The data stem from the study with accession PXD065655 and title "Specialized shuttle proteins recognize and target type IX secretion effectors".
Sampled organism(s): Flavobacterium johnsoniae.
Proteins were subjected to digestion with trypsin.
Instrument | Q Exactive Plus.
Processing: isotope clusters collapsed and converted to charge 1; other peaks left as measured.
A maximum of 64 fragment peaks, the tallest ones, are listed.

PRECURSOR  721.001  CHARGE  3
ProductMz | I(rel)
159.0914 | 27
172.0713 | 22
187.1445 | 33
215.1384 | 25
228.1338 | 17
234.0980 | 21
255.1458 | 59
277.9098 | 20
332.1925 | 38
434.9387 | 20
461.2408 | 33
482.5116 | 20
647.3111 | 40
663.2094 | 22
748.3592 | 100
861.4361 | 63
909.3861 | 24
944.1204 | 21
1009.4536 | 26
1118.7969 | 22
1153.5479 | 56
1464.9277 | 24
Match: SDM(+15.99)GAGFLNVYELTWEGQK
How sure: highly likely, 90%
Intensity explained: 62%; Backbone bonds with an ion: 7 of 18; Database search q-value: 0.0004; Observed mass: 2159.981 Da; Residues whose order the peaks leave open: S1-N9, Y11-E12, G17-K19
Fragment ions: [(159.0914, "imm(W)"), (187.1445, "LT-CO internal"), (215.1384, "LT internal"), (228.1338, "LN internal"), (332.1925, "y3"), (461.2408, "y4"), (647.3111, "y5"), (748.3592, "y6"), (861.4361, "y7"), (909.3861, "b9"), (1153.5479, "y9")]